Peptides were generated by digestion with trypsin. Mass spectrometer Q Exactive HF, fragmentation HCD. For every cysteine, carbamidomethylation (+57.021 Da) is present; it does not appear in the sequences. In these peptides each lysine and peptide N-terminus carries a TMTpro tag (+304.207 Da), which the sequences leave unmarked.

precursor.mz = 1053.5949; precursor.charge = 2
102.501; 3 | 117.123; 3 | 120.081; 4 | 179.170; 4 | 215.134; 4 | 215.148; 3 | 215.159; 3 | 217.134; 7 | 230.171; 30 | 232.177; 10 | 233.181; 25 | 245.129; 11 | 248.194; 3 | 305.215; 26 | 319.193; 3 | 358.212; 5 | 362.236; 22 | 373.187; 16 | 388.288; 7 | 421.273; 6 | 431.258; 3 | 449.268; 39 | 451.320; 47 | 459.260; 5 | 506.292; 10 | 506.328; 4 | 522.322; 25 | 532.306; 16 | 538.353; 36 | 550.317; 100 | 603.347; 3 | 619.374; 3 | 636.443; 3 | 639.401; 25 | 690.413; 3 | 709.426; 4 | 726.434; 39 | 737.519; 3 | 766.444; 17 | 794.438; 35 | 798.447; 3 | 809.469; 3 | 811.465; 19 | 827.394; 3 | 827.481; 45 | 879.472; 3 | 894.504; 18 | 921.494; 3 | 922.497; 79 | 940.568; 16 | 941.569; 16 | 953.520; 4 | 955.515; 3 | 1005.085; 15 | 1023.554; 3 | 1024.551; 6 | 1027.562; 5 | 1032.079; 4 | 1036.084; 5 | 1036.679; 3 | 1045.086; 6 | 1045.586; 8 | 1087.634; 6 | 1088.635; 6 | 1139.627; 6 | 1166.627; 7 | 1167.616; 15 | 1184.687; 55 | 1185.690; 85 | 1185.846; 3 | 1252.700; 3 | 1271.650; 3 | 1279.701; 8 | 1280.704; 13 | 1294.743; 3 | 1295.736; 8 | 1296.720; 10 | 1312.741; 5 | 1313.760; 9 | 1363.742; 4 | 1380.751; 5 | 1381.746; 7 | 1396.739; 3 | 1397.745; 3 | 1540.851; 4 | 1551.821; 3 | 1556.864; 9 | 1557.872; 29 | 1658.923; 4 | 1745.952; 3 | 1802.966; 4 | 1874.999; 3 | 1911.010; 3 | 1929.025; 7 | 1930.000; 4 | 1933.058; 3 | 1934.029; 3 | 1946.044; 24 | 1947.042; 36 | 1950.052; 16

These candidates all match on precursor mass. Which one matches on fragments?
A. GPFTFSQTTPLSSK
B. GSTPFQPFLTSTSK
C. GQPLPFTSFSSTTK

B fits best. Count the b and y ions that match: 5 for A, 18 for B and 5 for C.

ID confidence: 99%
Identified fragments:
imm F: 120.081
int. PF-28: 217.134
int. PF: 245.129
intact tag: 305.215
int. PFL: 358.212
b1: 362.236
int. PFQ: 373.187
a2: 421.273
b2-18: 431.258
b2: 449.268
y1: 451.320
int. PFLT: 459.260
a3: 522.322
b3-18: 532.306
y2: 538.353
b3: 550.317
y3: 639.401
y4: 726.434
a5: 766.444
b5: 794.438
y5-18: 809.469
y5: 827.481
a6: 894.504
b6: 922.497
y6: 940.568
y6 isotope: 941.569
precursor-17^2+: 1045.086
precursor-17^2+ isotope: 1045.586
y7: 1087.634
y7 isotope: 1088.635
b8: 1166.627
y8: 1184.687
b9: 1279.701
y9-18: 1294.743
y9: 1312.741
b10: 1380.751
b10 isotope: 1381.746
y11: 1556.864